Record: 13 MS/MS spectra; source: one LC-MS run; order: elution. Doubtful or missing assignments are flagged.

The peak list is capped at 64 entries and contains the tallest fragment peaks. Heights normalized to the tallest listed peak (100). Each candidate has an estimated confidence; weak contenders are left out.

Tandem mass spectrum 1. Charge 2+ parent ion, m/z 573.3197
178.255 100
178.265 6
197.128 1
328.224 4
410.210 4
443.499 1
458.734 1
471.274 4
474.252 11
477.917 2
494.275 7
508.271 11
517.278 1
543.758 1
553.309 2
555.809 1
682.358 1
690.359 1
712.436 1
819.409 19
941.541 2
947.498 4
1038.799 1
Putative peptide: VVKERVTEW (90%)
Elemental formula: C52H84N14O15 | Neutral mass: 1144.625 Da
Assigned peaks: 819.409 is y6+ | 474.252 is y7++ | 410.210 is y6++ | 947.498 is y7+ | 471.274 is b8++ | 941.541 is b8+ | 690.359 is y5+

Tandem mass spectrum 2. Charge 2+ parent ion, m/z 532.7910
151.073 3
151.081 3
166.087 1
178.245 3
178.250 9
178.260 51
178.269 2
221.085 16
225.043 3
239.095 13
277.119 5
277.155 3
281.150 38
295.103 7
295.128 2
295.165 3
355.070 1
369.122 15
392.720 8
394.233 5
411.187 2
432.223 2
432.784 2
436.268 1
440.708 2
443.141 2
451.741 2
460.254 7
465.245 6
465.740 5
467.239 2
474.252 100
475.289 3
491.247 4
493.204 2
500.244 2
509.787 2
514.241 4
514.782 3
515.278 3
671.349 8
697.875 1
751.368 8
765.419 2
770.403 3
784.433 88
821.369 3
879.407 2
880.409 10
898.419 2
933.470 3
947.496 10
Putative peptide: RLSDAQIYV (70%) or anything else (30%)
Neutral mass: 1063.567 Da
Assigned peaks: 474.252 is b8++ | 784.433 is b7+ | 281.150 is y2+ | 947.496 is b8+ | 392.720 is b7++ | 671.349 is b6+ | 465.245 is b8-H2O++ | 465.740 is b8-NH3++ | 394.233 is y3+ | 277.155 is int IY

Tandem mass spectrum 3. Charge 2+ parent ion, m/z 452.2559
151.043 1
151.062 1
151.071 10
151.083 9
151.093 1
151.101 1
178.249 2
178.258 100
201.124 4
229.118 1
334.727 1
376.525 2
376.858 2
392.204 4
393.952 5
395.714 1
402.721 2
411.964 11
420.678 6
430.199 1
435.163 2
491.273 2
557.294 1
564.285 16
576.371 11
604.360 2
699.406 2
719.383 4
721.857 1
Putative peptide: LADLVHHV (90%)
Elemental formula: C41H66N12O11 | Neutral mass: 902.497 Da
Assigned peaks: 719.383 is y6+ | 392.204 is y3+ | 491.273 is y4+ | 604.360 is y5+ | 395.714 is y7++

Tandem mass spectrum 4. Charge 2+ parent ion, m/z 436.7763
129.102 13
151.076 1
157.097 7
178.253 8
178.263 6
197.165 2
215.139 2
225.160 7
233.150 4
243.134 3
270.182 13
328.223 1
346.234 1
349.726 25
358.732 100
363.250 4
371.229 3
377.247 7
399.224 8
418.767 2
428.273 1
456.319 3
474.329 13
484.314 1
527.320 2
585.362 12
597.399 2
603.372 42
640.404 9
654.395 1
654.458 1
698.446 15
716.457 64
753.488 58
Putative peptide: GVIEKLLT (95%)
Elemental formula: C40H73N9O12 | Neutral mass: 871.538 Da
Assigned peaks: 358.732 is y6++ | 716.457 is y6+ | 753.488 is b7+ | 603.372 is y5+ | 349.726 is y6-H2O++ | 698.446 is y6-H2O+ | 129.102 is a2+ | 270.182 is b3+ | 474.329 is y4+ | 585.362 is y5-H2O+ | 640.404 is b6+ | 399.224 is b4+ | 157.097 is b2+ | 377.247 is b7++ | 233.150 is y2+ | 456.319 is y4-H2O+ | 371.229 is a4+ | 243.134 is int IE | 527.320 is b5+ | 215.139 is y2-H2O+ | 328.223 is y3-H2O+ | 484.314 is int IEKL | 346.234 is y3+

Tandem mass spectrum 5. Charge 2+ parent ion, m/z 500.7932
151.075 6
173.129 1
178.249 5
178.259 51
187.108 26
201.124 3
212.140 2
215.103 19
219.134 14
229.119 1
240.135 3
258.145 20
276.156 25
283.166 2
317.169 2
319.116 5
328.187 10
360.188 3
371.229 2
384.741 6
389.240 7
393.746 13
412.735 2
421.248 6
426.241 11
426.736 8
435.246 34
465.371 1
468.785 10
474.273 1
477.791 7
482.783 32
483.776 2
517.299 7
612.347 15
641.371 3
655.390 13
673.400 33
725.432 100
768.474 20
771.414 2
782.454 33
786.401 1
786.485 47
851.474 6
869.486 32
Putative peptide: not identified
Neutral mass: 999.572 Da

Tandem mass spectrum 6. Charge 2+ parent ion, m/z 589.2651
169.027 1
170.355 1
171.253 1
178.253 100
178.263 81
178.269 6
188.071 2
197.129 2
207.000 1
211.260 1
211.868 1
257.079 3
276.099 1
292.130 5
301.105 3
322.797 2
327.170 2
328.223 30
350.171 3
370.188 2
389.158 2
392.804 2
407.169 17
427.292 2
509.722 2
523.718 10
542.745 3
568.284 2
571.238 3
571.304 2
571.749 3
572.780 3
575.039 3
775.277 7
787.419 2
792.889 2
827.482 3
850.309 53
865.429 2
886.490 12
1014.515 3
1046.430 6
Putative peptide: no reliable match
Neutral mass: 1176.516 Da

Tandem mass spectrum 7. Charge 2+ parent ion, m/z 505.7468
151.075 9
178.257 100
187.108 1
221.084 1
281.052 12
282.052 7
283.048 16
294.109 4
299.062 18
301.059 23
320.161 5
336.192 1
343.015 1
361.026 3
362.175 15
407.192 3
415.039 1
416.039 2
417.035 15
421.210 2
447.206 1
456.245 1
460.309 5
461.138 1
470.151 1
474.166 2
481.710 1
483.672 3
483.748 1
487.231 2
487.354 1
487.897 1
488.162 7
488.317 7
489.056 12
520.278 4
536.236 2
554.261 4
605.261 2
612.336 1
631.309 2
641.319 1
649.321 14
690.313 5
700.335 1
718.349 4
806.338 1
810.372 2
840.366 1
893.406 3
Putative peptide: SLGYDLPM[Oxidation]V (90%)
Elemental formula: C45H71N9O15S | Neutral mass: 1009.479 Da
Assigned peaks: 362.175 is y3+ | 649.321 is b6+ | 893.406 is b8+ | 421.210 is b4+ | 631.309 is b6-H2O+ | 810.372 is y7+ | 536.236 is b5+

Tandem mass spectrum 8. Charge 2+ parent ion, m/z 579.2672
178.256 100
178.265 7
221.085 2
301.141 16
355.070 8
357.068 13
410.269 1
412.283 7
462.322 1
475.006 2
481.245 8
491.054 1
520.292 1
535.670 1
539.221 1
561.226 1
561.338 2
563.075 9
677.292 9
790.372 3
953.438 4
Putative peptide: DVQNGYLYW (80%) or anything else (20%)
Neutral mass: 1156.520 Da
Assigned peaks: 677.292 is b6+ | 481.245 is y3+ | 953.438 is b8+ | 790.372 is b7+

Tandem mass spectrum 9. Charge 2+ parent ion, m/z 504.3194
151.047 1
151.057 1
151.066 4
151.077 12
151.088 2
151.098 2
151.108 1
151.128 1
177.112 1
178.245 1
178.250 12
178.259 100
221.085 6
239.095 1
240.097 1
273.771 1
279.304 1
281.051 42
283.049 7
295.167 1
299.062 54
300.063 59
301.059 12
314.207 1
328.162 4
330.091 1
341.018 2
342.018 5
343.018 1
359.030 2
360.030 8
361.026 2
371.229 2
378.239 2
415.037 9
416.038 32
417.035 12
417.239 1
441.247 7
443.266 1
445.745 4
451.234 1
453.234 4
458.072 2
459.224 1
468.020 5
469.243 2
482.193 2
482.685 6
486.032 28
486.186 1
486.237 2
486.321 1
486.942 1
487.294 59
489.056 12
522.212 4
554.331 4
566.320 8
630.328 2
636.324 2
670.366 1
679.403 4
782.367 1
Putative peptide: no reliable match
Neutral mass: 1006.624 Da

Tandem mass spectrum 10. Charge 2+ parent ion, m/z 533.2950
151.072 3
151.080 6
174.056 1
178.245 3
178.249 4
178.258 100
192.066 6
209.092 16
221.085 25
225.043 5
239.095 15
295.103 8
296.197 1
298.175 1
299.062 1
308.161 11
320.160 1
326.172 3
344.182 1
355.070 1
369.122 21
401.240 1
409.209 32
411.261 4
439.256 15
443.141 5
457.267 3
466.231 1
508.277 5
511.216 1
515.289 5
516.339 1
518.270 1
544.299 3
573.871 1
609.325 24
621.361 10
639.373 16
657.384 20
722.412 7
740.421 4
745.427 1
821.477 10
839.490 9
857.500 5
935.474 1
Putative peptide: DPVPISIPEV (85%) or anything else (15%)
Elemental formula: C49H80N10O16 | Neutral mass: 1064.575 Da
Assigned peaks: 409.209 is b4+ | 609.325 is b6+ | 657.384 is y6+ | 639.373 is y6-H2O+ | 439.256 is y4-H2O+ | 722.412 is b7+ | 411.261 is int PISI | 326.172 is y3-H2O+ | 457.267 is y4+ | 544.299 is y5+ | 344.182 is y3+ | 298.175 is int PIS

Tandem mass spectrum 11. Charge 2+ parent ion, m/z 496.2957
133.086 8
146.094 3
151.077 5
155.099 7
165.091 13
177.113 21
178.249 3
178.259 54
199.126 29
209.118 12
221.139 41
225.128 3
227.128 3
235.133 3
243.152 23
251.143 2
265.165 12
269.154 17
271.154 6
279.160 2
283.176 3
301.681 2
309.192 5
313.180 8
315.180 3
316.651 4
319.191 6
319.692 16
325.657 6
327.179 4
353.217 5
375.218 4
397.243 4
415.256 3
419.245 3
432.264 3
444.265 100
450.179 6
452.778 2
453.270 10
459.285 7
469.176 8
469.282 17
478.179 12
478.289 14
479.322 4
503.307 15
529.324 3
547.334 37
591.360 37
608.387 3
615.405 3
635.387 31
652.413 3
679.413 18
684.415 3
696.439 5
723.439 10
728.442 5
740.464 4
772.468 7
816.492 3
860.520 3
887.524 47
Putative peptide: unknown
Neutral mass: 990.577 Da

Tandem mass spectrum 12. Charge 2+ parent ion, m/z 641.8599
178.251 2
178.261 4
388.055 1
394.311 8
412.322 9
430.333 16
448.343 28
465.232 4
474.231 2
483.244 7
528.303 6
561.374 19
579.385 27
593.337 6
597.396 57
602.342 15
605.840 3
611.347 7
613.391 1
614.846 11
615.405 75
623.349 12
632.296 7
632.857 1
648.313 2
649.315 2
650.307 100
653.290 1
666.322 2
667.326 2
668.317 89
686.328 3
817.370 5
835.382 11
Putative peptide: no peptide assigned
Neutral mass: 1281.705 Da

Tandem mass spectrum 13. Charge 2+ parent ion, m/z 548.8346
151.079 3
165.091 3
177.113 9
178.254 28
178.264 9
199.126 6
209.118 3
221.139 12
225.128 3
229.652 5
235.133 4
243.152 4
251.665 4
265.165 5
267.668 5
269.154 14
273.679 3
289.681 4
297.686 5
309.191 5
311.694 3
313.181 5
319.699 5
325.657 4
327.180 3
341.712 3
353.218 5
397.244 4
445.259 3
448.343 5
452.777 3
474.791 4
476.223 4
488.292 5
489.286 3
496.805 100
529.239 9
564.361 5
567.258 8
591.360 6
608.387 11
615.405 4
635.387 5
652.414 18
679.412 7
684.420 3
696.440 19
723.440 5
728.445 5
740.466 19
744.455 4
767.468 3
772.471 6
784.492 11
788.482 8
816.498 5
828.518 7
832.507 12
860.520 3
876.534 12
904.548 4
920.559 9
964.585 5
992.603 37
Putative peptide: no peptide assigned
Neutral mass: 1095.655 Da

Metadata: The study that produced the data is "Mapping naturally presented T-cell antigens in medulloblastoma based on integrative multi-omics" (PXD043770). Material from Homo sapiens was analysed. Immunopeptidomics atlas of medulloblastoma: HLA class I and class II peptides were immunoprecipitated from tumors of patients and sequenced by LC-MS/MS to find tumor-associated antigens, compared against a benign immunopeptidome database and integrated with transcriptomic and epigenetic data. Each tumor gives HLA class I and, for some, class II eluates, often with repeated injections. Experimental condition: material: brain tumor tissue; clinical group: medulloblastoma; extract: HLA class I immunoprecipitation (W6/32). Digestion protocol: none (no protease). Instrument used: Orbitrap Fusion Lumos. Fragmentation used: CID.